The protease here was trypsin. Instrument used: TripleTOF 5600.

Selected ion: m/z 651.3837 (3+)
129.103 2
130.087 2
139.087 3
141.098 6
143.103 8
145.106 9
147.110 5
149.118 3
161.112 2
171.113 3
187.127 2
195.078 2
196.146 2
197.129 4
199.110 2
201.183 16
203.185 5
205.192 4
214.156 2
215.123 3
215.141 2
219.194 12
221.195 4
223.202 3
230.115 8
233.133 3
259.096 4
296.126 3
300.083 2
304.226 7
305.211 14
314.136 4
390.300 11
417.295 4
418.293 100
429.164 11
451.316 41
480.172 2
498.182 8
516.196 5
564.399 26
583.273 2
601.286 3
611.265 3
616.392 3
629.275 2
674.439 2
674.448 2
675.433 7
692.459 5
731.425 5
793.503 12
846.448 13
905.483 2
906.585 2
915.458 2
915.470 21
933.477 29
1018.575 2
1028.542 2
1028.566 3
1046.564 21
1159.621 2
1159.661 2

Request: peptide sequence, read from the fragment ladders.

Precursor neutral mass is 1951.129 Da (m/z 651.3837, charge state 3+).

In the y series, reading runs from the C-terminus and begins at water plus a proton (19.018):
y1 451.316: +432.298 = K(+304.21)
y2 564.399: +113.083 = L/I
y3 692.459: +128.060 = Q
y4 793.503: +101.044 = T
y5 906.585: +113.082 = L/I
Last y ion to MH+: 1045.55 = an open gap

b series read N-terminus first; origin at a proton (1.007):
b1 418.293: +417.286 = L/I with the terminal +304.21
b3 616.392: +198.099 = maybe P + T; order not shown
b4 731.425: +115.033 = D
b5 846.448: +115.023 = D
b6 933.477: +87.029 = S
b7 1046.564: +113.087 = L/I
b8 1159.661: +113.097 = L/I

Partial sequence: (itraq8)-L<gap 198.099>DDSLLTQLK(itraq8). I and L are not distinguished.

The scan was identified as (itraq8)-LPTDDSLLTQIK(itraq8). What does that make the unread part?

198.099: PT, 198.100 by calculation
Total: 1951.145 Da calculated, 1951.129 Da from the precursor.

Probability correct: 99%
Ions assigned: y(1) = 451.316, y(2) = 564.399, y(3) = 692.459, y(4) = 793.503, y(5) = 906.585, b(1) = 418.293, b(3) = 616.392, b(4) = 731.425, b(5) = 846.448, b(6) = 933.477, b(7) = 1046.564, b(8) = 1159.661, y(3)-H2O = 674.448, y(3)-NH3 = 675.433, b(6)-H2O = 915.470, b(7)-H2O = 1028.542, a(1) = 390.300, a(6) = 905.483, internal-PTDDSL = 629.275, tag ion = 305.211